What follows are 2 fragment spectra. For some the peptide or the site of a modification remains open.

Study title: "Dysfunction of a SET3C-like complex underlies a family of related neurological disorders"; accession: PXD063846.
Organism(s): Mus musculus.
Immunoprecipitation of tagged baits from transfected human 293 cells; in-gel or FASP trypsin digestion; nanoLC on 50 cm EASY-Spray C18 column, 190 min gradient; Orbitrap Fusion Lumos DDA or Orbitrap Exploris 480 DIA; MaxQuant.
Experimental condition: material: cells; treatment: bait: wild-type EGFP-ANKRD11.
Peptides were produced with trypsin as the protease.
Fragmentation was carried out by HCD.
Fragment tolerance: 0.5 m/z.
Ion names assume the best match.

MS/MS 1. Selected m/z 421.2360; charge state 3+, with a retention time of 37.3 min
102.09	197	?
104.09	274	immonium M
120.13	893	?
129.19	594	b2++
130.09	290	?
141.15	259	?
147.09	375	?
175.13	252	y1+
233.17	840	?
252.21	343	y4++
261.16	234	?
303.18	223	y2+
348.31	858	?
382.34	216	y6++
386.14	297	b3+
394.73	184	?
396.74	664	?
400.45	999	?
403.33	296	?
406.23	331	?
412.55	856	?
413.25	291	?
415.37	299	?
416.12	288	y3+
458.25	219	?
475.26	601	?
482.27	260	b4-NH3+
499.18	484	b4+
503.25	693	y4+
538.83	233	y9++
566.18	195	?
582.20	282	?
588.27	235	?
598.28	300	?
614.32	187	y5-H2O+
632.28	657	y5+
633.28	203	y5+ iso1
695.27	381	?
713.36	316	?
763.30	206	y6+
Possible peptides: {"K(cam)AEIMESIKR": 0.55, "(cam)-KAEIMESIKR": 0.25, "KAE(cam)IMESIKR": 0.10}
The site of the modification is ambiguous.

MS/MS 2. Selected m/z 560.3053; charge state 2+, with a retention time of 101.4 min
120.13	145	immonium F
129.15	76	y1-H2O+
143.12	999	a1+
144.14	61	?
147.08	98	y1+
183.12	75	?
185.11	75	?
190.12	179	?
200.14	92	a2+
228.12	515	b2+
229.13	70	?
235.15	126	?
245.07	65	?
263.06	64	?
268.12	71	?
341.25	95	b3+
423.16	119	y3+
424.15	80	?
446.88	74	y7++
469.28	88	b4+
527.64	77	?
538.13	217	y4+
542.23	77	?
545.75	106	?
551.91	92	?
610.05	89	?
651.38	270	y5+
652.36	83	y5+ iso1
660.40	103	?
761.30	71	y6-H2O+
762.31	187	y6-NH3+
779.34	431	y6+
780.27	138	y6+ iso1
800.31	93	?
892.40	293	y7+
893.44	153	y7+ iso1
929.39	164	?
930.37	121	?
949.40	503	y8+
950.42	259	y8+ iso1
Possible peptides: {"(cam)-LGIQLDFEK": 0.85}
Theoretical neutral mass: 1118.5972 Da